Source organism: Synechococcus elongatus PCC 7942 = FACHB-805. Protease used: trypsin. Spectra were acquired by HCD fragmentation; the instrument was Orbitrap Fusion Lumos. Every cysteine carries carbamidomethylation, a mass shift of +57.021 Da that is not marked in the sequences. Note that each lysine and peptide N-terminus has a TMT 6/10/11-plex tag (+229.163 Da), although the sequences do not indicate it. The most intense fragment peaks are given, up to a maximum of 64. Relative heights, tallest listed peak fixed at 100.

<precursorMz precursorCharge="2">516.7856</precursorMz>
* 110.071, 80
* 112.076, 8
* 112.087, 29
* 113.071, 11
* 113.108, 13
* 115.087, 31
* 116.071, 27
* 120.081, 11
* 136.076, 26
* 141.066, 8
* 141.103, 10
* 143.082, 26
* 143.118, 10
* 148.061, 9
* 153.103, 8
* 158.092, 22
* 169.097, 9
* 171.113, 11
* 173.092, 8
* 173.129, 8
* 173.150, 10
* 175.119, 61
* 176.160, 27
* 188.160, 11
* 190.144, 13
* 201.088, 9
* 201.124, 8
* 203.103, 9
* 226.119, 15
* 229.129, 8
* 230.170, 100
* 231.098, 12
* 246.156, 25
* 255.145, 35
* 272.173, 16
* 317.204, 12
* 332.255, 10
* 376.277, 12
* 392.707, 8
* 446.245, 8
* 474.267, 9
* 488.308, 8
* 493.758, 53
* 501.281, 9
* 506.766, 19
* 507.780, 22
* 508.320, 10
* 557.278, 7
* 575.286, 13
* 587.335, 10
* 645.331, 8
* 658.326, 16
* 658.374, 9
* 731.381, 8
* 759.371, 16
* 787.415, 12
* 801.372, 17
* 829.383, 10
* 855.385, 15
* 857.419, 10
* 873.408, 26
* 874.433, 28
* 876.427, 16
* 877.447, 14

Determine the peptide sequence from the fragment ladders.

Precursor m/z = 516.7856, charge = 2+, neutral mass = 1031.557 Da.

The y-ion series, read from the C-terminus, with a start of 19.018 (water plus a proton):
y1 175.119: +156.101 = R
y2 246.156: +71.037 = A
y? 645.331: +399.175 = an unresolved gap
The last y ion falls 387.23 short of MH+, which corresponds to a gap that fits A + S, or G + T, after taking off the terminal +229.16 (order open)

The b-ion series, read from the N-terminus, with a start of 1.007 (one proton):
b1 317.204: +316.197 = S with the terminal +229.16
b? 587.335: +270.131 = a gap that fits N + R (order open)
b? 658.374: +71.039 = A
b? 787.415: +129.041 = E
(MH+ - H2O) less the final b ion: 227.14 = a gap that fits A + R, or L/I + N, or Q + V (order open)

Between the cleavages of b 317.204 and y 645.331, by the precursor mass: 71.04 = A
Between the cleavages of b 587.335 and y 645.331, by the precursor mass: 199.09 = a gap that fits A + Q (order open)

The steps fix SA[199.09]AEAR, where a mass stands for residues that they leave open.

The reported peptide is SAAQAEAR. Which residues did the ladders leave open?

199.09 Da is AQ, whose residues add up to 199.096.
The peptide's calculated mass is 1031.556 Da.

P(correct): 99%
Ions assigned: cleaved tag 230.170; y1 175.119; imm(R-NH3) 112.087; y2 246.156; precursor-H2O^2+ 507.780; y1-NH3 158.092; b1 317.204; b6 787.415; b4 587.335; b5 658.374; y2-NH3 229.129; y6 645.331